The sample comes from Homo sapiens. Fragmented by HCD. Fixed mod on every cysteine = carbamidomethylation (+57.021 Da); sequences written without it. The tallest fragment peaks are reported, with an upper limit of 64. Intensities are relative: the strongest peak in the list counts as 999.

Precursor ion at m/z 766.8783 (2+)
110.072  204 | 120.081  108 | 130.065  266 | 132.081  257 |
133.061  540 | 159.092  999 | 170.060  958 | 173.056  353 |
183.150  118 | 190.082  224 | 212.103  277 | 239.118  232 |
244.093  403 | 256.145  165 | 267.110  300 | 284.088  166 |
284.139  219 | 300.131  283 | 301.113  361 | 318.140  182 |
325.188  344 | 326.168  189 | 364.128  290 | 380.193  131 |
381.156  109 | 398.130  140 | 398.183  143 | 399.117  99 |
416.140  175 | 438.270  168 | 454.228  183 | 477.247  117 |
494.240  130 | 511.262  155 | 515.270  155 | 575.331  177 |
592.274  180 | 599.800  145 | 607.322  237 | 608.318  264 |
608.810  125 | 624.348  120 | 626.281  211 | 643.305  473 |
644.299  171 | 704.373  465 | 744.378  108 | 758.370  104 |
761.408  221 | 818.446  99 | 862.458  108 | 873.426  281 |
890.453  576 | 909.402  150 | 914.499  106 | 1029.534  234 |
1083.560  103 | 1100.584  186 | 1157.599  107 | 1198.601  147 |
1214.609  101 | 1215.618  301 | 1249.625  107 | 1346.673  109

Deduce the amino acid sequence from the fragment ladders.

The precursor's neutral mass is 1531.742 Da, given m/z 766.8783 and charge 2+.

Series: y; read from: C-terminus; start: water plus a proton (19.018):
y1 133.061: +114.043 = N
y2 190.082: +57.021 = G
y3 318.140: +128.058 = Q
y(n) 643.305: +325.165 = residues not identified by this step
y(n) 909.402: +266.097 = perhaps E + H (order unknown)
y(n) 1249.625: +340.223 = residues not identified by this step
y(n) 1346.673: +97.048 = P
Difference between MH+ and the last y ion: 186.08 = W

b series, read from the N-terminus, starting from a proton (1.007):
b2 284.139: +283.132 = perhaps P + W (order unknown)
b3 398.183: +114.044 = N
b4 511.262: +113.079 = L/I
b5 624.348: +113.086 = L/I
b6 761.408: +137.060 = H
b7 890.453: +129.045 = E
b9 1100.584: +210.131 = perhaps L/I + P (order unknown)
b10 1215.618: +115.034 = D
Step from the final b ion to the whole peptide (MH+ - H2O): 299.12 = residues not identified by this step

So far the sequence reads WPNLLHE[210.131]DQGN, with masses in place of the unread parts. Each L may be isoleucine.

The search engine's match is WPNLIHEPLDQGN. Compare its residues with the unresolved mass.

PL weighs 210.137, for the gap of 210.131.
Whole peptide: calculated 1531.742 Da, measured 1531.742.

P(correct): 0.99
Peak assignments:
imm. W 159.092
b(7) 890.453
y(1) 133.061
y(6) 643.305
internal PNLIHE 704.373
internal DQ 244.093
y(3)-NH3 301.113
y(2)-NH3 173.056
internal PNL 325.188
b(10) 1215.618
internal HE 267.110
y(3)-H2O 300.131
b(7)-NH3 873.426
internal PN 212.103
b(10)^2 608.318
b(5)-NH3 607.322
y(2) 190.082
b(6) 761.408
b(2) 284.139
y(6)-NH3 626.281
imm. H 110.072
b(9) 1100.584
internal PLDQ 454.228
y(3) 318.140
internal PNLIH 575.331
y(4)-NH3 416.140
internal PNLI 438.270
a(2) 256.145
b(4) 511.262
y(8) 909.402
b(10)-NH3 1198.601
b(10)-NH3^2 599.800
b(3) 398.183
internal IHE 380.193
b(4)-NH3 494.240
b(5) 624.348
internal IHEP 477.247
b(3)-NH3 381.156
y(12) 1346.673
b(6)-NH3 744.378
a(7) 862.458
y(11) 1249.625
p-NH3^2 758.370
b(9)-NH3 1083.560